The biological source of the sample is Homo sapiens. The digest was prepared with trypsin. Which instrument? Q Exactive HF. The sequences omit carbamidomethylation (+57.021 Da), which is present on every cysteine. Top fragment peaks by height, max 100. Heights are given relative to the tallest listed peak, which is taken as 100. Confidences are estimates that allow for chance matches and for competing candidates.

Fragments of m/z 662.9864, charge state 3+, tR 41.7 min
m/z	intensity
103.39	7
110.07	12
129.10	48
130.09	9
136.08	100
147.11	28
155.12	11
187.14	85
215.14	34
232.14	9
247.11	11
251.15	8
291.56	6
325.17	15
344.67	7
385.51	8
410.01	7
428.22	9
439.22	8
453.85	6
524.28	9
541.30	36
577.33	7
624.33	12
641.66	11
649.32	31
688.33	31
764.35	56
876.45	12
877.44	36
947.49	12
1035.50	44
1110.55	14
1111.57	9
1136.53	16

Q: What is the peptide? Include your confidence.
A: (+26)-KGTDIM(ox)YTGTLDCWRK
Posterior probability: 85%
Alternatives: other - 15%

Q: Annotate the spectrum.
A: [(147.11, "y1"), (649.32, "y4"), (325.17, "y4++"), (764.35, "y5"), (439.22, "y6++"), (1035.50, "y8"), (155.12, "b1"), (428.22, "b4"), (541.30, "b5"), (688.33, "b6"), (344.67, "b6++"), (129.10, "y1-H2O"), (130.09, "y1-NH3"), (524.28, "b5-NH3"), (624.33, "b6-CH4SO"), (187.14, "TL-CO internal"), (215.14, "TL internal"), (136.08, "imm. Y")]

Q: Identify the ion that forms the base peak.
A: m/z 136.08 is identified as imm. Y, representing the immonium ion of tyrosine.

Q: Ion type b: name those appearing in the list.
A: b1, b4, b5 and b6.

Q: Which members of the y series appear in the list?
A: y1, y4, y5, y6 and y8.